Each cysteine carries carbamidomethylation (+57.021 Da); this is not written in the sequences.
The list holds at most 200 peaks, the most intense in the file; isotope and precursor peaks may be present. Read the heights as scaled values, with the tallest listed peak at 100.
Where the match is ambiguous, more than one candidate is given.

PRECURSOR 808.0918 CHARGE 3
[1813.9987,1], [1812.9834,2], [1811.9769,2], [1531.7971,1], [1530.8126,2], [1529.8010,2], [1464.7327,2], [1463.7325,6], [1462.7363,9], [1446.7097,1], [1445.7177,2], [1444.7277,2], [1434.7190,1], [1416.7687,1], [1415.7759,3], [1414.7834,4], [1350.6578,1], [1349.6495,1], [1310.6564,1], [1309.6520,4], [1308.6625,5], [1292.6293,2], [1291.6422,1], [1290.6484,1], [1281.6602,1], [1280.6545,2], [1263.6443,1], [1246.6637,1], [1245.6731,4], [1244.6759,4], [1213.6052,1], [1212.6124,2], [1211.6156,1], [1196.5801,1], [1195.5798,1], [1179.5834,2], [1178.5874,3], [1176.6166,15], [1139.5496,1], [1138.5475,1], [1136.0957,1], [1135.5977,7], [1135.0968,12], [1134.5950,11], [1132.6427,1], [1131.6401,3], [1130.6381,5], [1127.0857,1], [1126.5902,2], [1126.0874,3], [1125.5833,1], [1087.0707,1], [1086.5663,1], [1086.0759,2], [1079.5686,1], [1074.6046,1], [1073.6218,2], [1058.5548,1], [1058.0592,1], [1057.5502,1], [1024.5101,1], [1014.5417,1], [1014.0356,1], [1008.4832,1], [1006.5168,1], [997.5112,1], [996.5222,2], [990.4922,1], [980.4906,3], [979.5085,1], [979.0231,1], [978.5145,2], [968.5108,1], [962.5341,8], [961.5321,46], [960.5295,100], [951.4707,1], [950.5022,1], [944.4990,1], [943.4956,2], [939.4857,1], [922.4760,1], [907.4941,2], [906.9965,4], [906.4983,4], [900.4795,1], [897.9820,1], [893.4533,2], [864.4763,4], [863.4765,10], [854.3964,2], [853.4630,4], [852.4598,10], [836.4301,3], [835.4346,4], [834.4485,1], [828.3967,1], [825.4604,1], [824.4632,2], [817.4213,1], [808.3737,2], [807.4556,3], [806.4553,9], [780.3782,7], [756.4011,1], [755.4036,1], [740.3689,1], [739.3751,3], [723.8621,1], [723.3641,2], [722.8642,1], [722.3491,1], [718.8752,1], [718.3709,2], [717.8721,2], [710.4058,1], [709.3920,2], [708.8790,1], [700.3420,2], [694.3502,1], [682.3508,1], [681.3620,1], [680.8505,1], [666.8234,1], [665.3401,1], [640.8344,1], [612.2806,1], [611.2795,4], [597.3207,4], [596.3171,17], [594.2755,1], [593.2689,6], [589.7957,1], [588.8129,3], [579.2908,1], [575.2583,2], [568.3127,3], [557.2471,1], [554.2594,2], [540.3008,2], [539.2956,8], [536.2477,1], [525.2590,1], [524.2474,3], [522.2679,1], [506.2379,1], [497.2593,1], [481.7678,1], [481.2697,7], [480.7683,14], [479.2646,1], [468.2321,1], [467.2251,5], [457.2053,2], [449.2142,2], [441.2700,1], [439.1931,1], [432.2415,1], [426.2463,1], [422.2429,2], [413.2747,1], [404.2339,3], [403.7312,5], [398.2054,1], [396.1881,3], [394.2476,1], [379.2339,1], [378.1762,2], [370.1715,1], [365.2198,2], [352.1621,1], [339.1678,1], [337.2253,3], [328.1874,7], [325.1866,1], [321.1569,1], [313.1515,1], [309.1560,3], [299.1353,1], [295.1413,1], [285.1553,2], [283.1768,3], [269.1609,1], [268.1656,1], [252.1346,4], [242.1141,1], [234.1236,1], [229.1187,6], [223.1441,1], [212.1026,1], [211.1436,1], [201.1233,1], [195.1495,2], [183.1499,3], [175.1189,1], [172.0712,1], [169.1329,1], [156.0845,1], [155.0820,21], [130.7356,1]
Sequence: GPPGSAGSPGKDGLNGLPGPIGPP(+15.99)GPR, tentative, 45%; GPPGSAGSPGKDGLNGLPGPIGP(+15.99)PGPR, tentative, 40%
Protein: Collagen alpha-1(I) chain (Col1a1, P11087)
Taxon: Mus musculus
Neutral mass: 2421.254 Da
Fragment matches, taking the likeliest candidate: b2 155.08 | b2 13C 156.08 | int(NG) 172.07 | y1 175.12 | int(LP-CO) 183.15 | int(LP) 211.14 | b3-H2O 234.12 | int(PGS) 242.11 | b3 252.13 | int(GLP) 268.17 | int(PGK) 283.18 | int(GLN) 285.16 | int(GSPG) 299.14 | b4 309.16 | int(PGSA) 313.15 | int(GLPG) 325.19 | int(PPGS) 339.17 | int(LPGP) 365.22 | int(PGSAG) 370.17 | b5-H2O 378.18 | b5 396.19 | int(PGKD) 398.21 | y8++ 403.73 | y8++ 13C 404.23 | int(PGPIG) 422.24 | y9++ 432.24 | b6-H2O 449.21 | int(PGSAGS) 457.21 | b6 467.23 | b6 13C 468.23 | y10++ 480.77 | y10++ 13C 481.27 | y10++ 13C2 481.77 | b7-H2O 506.24 | y5-NH3 522.27 | b7 524.25 | y5 539.30 | y5 13C 540.30 | int(PGKDGL) 568.31 | y6-NH3 579.29 | b14++ 589.80 | b8-H2O 593.27 | b8-H2O 13C 594.28 | y6 596.32 | y6 13C 597.32 | b8 611.28 | b8 13C 612.28 | b16-NH3++ 666.82 | y7 709.39 | b17-H2O++ 722.86 | b17-NH3++ 723.36 | b17-NH3++ 13C 723.86 | y16-H2O++ 756.40 | y8 806.46 | y8 13C 807.46 | y9 863.48 | y9 13C 864.48 | b11 893.45 | y19-NH3++ 897.98 | y19++ 906.50 | y19++ 13C 907.00 | y19++ 13C2 907.49 | y10-NH3 943.50 | y10-NH3 13C 944.50 | y10 960.53 | y10 13C 961.53 | y10 13C2 962.53 | y21++ 978.51 | y21++ 13C 979.02 | b12 1008.48 | y22++ 1014.04 | y22++ 13C 1014.54 | y23++ 1057.55 | y23++ 13C 1058.06 | y23++ 13C2 1058.55 | y11 1073.62 | y24++ 1086.08 | y25-H2O++ 1125.58 | y25-NH3++ 1126.09 | y25-NH3++ 13C 1126.59 | y25-NH3++ 13C2 1127.09 | y12 1130.64 | y12 13C 1131.64 | y12 13C2 1132.64 | y25++ 1134.60 | y25++ 13C 1135.10 | y25++ 13C2 1135.60 | y25++ 13C3 1136.10 | b14 1178.59 | b14 13C 1179.58 | y13 1244.68 | y13 13C 1245.67 | b15 1292.63 | b16 1349.65 | b16 13C 1350.66 | y15 1414.78 | y15 13C 1415.78 | y15 13C2 1416.77 | b17-H2O 1444.73 | b17-NH3 1445.72 | b17-NH3 13C 1446.71 | b17 1462.74 | b17 13C 1463.73 | b17 13C2 1464.73 | y16 1529.80 | y16 13C 1530.81 | y19 1811.98 | y19 13C 1812.98 | y19 13C2 1814.00

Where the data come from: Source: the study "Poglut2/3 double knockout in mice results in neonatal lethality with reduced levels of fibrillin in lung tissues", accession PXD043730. The sample was prepared from Mus musculus. Proteins were digested with trypsin. Note that the data were acquired on Q Exactive with HCD fragmentation.